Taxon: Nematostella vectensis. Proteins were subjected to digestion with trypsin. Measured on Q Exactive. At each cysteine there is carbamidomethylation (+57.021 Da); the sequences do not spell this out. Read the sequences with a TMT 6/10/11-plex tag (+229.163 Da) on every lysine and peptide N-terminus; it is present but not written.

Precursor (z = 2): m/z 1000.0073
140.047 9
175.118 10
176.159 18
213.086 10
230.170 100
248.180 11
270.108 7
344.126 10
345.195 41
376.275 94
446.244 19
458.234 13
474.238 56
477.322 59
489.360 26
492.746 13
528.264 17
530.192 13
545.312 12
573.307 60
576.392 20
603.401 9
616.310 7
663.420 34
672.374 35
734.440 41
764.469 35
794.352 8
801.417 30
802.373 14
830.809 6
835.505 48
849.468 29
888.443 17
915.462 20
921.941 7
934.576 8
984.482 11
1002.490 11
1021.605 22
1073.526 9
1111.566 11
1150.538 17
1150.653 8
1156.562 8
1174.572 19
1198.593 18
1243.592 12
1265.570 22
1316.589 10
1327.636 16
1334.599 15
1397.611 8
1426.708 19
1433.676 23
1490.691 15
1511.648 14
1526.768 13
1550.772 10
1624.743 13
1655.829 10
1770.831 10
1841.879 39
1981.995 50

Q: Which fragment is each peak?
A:
mz,ion
376.275,y(1) +K
489.360,y(2) +L
603.401,y(3) +N
734.440,y(4) +M
849.468,y(5) +D
1111.566,y(7) +FD
1198.593,y(8) +S
1327.636,y(9) +E
1426.708,y(10) +V
345.195,b(1) +D
474.238,b(2) +E
573.307,b(3) +V
672.374,b(4) +V
801.417,b(5) +E
888.443,b(6) +S
1150.538,b(8) +FD
1265.570,b(9) +D
446.244,a(2)
545.312,a(3)
230.170,whole tag

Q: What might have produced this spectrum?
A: DEVVESFDDMNLK
P(correct): 99%

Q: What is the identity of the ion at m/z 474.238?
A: mz=474.238; ion=b(2); description=the first 2 residues (DE), charge 1+